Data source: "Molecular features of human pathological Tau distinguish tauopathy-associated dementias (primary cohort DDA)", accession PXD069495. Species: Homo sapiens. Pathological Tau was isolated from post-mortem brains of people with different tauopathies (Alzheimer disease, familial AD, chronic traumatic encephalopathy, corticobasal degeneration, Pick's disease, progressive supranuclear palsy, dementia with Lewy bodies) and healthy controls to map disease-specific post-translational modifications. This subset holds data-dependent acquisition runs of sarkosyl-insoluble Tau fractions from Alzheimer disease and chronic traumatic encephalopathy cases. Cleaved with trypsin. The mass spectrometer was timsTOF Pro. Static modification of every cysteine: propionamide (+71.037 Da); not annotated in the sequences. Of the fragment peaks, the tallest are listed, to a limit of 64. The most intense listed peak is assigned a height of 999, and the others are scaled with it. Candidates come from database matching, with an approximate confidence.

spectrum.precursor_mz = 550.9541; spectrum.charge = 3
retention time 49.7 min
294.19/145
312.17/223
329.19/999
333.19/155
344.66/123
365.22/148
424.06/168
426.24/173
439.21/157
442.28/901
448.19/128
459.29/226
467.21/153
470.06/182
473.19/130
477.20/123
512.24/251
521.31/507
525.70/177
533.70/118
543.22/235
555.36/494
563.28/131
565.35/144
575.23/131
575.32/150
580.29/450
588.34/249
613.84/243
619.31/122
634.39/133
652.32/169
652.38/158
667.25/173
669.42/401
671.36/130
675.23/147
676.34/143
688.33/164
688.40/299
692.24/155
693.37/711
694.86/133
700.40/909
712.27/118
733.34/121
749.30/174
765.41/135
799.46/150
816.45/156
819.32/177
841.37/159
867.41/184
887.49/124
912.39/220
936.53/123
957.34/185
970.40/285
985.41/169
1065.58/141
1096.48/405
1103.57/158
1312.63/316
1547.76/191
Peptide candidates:
- SNQHLICDNLLPGR, 99%
Modifications: only the fixed ones; Monoisotopic mass: 1649.8308 Da; Intensity explained: 35%; Bond coverage: 8 of 13; Organism: Homo sapiens
Assigned peaks:
329.19: y3
442.28: y4
693.37: b6
555.36: y5
580.29: b5
1096.48: b9
669.42: y6
312.17: y3-NH3
867.41: b7
652.38: y6-NH3
467.21: b4
676.34: b6-NH3